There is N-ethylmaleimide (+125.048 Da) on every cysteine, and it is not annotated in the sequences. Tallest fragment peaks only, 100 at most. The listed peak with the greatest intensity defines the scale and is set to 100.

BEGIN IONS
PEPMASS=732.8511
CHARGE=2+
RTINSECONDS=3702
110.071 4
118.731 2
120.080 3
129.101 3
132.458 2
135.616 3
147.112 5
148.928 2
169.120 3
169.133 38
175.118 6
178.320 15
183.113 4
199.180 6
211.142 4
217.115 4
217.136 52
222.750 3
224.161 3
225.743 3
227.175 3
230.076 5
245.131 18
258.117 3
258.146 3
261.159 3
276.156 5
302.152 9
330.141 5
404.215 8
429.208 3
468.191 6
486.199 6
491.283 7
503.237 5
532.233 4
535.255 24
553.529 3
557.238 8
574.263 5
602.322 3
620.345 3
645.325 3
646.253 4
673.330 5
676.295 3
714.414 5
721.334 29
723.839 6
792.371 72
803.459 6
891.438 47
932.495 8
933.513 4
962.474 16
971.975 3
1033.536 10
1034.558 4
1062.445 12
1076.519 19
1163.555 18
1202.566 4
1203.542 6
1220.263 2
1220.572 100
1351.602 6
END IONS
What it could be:
* IMGSNAVAWMQEK, probability 0.50
* LMGSNAVAWMQEK, probability 0.50
Mass alone cannot separate the I and L versions.
Neutral mass: 1463.688 Da
Assigned peaks for the first candidate: y1 (147.112) | y2 (276.156) | y3 (404.215) | y4 (535.255) | y5 (721.334) | y6 (792.371) | y7 (891.438) | y8 (962.474) | y9 (1076.519) | y10 (1163.555) | y11 (1220.572) | y12 (1351.602) | b2 (245.131) | b3 (302.152) | b5 (503.237) | b6 (574.263) | b7 (673.330) | y1-H2O (129.101) | y2-H2O (258.146) | y11-H2O (1202.566) | y11-NH3 (1203.542) | b5-NH3 (486.199) | b6-NH3 (557.238) | a2 (217.136) | parent-H2O 2+ (723.839) | GSNA internal (330.141)

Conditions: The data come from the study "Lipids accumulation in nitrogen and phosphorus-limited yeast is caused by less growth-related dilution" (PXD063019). The study's record names Yarrowia lipolytica and Rhodotorula toruloides. Experimental condition: strain: IFO0880; material: cells; method: label-free data-dependent acquisition, Orbitrap Fusion Lumos. The digest was prepared with trypsin. Peptides were fragmented with HCD.